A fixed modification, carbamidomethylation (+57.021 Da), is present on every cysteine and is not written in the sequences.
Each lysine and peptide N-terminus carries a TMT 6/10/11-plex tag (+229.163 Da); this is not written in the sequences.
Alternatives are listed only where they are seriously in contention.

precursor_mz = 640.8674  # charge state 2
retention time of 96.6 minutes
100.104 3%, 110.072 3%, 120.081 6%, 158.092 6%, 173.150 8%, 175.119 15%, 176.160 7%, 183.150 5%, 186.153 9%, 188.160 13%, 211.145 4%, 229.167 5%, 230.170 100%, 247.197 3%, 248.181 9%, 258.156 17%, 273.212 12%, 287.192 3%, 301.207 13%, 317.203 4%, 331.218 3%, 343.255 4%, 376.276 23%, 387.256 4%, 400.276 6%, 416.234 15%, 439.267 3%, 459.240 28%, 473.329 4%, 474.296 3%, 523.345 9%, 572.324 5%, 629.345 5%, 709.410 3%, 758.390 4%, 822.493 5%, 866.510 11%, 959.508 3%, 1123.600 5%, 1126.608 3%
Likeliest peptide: GGDLGEFK
ID confidence: secure, 99%
PTMs: only the fixed ones; Calculated monoisotopic mass: 1279.7178 Da; Matched intensity: 49%; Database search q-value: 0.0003; Precursor neutral mass: 1279.720 Da; Order not fixed by the main ion series: G2-D3
Fragment assignments:
100.104 3% ?, 110.072 3% ?, 120.081 6% imm. F, 158.092 6% ?, 173.150 8% ?, 175.119 15% ?, 176.160 7% ?, 183.150 5% ?, 186.153 9% ?, 188.160 13% ?, 211.145 4% ?, 229.167 5% ?, 230.170 100% tag ion, 247.197 3% ?, 248.181 9% ?, 258.156 17% ?, 273.212 12% ?, 287.192 3% b1, 301.207 13% ?, 317.203 4% ?, 331.218 3% ?, 343.255 4% ?, 376.276 23% y1, 387.256 4% ?, 400.276 6% ?, 416.234 15% ?, 439.267 3% ?, 459.240 28% b3, 473.329 4% ?, 474.296 3% ?, 523.345 9% y2, 572.324 5% b4, 629.345 5% b5, 709.410 3% y4, 758.390 4% b6, 822.493 5% y5, 866.510 11% ?, 959.508 3% ?, 1123.600 5% ?, 1126.608 3% ?

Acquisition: The sample derives from Emiliania huxleyi. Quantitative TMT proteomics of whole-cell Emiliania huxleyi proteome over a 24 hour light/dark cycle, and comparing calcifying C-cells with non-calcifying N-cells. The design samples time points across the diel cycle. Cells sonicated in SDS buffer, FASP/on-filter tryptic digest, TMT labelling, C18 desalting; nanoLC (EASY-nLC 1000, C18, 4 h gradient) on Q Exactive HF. Cleavage enzyme: trypsin. Mass spectrometer: Q Exactive HF. Fragmentation method: HCD.